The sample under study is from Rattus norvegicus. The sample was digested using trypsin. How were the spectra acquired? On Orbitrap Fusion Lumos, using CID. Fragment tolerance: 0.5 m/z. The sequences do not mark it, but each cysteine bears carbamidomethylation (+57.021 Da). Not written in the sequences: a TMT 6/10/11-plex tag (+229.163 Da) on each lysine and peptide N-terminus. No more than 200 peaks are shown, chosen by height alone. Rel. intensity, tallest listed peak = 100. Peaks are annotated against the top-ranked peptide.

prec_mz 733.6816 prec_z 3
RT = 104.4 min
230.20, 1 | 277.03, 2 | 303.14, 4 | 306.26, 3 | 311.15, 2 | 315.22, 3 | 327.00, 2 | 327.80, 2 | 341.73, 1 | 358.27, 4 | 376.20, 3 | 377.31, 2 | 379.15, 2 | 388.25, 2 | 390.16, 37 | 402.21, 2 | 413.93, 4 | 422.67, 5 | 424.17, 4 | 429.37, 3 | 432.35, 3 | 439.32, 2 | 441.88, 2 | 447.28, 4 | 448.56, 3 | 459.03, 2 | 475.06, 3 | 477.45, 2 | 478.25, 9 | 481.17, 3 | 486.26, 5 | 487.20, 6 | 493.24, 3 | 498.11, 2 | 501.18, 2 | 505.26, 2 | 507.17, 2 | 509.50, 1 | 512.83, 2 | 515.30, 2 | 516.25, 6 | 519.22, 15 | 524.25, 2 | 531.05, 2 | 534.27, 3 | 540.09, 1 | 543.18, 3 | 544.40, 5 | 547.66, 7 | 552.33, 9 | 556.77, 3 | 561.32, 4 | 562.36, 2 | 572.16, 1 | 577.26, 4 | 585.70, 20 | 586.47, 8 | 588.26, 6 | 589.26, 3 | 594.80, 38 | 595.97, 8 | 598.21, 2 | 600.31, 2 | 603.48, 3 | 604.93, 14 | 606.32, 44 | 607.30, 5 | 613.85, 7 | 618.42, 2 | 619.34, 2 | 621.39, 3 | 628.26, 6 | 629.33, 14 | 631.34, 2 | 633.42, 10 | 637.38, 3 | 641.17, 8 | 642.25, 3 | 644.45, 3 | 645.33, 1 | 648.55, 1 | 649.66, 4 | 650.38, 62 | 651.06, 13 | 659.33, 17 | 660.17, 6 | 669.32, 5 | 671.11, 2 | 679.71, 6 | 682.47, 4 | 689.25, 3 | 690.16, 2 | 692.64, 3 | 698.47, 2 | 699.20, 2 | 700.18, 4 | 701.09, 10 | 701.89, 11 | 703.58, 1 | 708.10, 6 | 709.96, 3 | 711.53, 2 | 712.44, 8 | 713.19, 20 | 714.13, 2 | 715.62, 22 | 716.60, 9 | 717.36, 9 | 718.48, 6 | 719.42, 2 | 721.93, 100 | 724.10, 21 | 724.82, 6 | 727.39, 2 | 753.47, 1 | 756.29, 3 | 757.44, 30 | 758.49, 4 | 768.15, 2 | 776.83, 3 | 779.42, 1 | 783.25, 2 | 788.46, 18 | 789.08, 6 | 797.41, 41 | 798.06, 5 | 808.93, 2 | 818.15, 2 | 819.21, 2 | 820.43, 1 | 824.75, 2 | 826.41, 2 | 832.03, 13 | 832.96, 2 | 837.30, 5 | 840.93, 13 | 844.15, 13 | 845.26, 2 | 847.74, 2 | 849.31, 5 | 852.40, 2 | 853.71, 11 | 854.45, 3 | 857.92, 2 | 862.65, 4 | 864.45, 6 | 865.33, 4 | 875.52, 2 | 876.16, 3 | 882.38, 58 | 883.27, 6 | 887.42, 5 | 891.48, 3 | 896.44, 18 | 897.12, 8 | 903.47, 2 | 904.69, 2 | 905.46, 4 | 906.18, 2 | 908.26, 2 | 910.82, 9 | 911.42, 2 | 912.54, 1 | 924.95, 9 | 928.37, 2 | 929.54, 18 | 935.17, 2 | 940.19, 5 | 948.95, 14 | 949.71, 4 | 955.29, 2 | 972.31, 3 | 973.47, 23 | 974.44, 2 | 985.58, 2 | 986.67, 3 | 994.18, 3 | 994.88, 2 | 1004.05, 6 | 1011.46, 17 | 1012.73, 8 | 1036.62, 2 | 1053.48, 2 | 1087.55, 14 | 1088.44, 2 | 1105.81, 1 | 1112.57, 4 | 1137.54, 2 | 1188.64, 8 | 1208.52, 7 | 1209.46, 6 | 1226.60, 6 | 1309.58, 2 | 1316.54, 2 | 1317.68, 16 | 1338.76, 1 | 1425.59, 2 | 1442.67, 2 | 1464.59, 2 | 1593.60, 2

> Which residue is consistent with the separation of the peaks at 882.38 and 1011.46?
Measured gap 129.08 versus residue mass 129.04: a match to glutamate (E).

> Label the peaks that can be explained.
{"303.14": "y2 +QR", "390.16": "y3 +S", "519.22": "y4 +E", "606.32": "y5 +S", "882.38": "y7 +FE", "1011.46": "y8 +E", "1112.57": "y9 +T", "556.77": "y9^2", "1226.60": "y10 +N", "613.85": "y10^2", "1442.67": "y12 +SE", "721.93": "y12^2", "358.27": "b1 +Q", "516.25": "b3 +AS", "629.33": "b4 +L", "757.44": "b5 +Q", "973.47": "b7 +SE", "1087.55": "b8 +N", "1188.64": "b9 +T", "594.80": "b9^2", "1317.68": "b10 +E", "659.33": "b10^2", "797.41": "b12^2 +FE", "840.93": "b13^2 +S", "948.95": "b15^2 +ES", "588.26": "y5-H2O", "604.93": "y10-H2O^2", "826.41": "b6-H2O", "585.70": "b9-H2O^2", "650.38": "b10-H2O^2", "724.10": "b11-H2O^2", "788.46": "b12-H2O^2", "832.03": "b13-H2O^2", "896.44": "b14-H2O^2", "607.30": "y5 isotope", "758.49": "b5 isotope", "883.27": "y7 isotope", "974.44": "b7 isotope", "1088.44": "b8 isotope"}

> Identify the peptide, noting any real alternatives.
{"QASLQSENTEFESESQR": "confident, 99%"}

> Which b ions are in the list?
b1, b3, b4, b5, b7, b8, b9, b10, b12, b13 and b15.

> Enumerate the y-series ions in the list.
y2, y3, y4, y5, y7, y8, y9, y10 and y12.